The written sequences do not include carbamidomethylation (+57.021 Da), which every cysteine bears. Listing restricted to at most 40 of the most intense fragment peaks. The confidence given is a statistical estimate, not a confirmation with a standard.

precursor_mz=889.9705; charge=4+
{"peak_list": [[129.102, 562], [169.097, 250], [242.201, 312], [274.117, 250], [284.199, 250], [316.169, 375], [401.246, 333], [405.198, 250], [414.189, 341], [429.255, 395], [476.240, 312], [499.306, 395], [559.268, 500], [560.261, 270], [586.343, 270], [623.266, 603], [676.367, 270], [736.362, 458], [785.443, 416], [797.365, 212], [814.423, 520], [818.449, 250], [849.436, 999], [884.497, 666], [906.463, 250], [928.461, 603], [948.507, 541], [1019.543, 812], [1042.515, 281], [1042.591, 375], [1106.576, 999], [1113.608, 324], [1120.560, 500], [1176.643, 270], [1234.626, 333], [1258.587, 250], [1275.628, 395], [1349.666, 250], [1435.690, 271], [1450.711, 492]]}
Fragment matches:
405.20,y3 +EEK
476.24,y4 +A
623.27,y5 +M[Oxidation]
736.36,y6 +I
849.44,y7 +L
948.51,y8 +V
1019.54,y9 +A
1106.58,y10 +S
1234.63,y12 +GA
1349.67,y13 +D
1450.71,y14 +T
129.10,y1-H2O
559.27,y5-CH4SO
785.44,y7-CH4SO
1113.61,y11-CH4SO
1435.69,y28-NH3(2+)
284.20,int(AVL)
Sequence: LKPAFIKPYGTVTAANSSFLTDGASAVLIM[Oxidation]AEEK
Conf.: 0.90
Not ruled out: none close
Molecular formula: C161H258N38O50S; Calculated mass: 3555.8535 Da; Precursor error: -0.2 ppm; Measured neutral mass: 3555.853 Da

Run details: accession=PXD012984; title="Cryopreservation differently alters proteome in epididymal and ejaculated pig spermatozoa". Organism(s): Sus scrofa domesticus. Experimental condition: material: spermatozoa. Proteins were digested with trypsin. Instrument = TripleTOF 5600.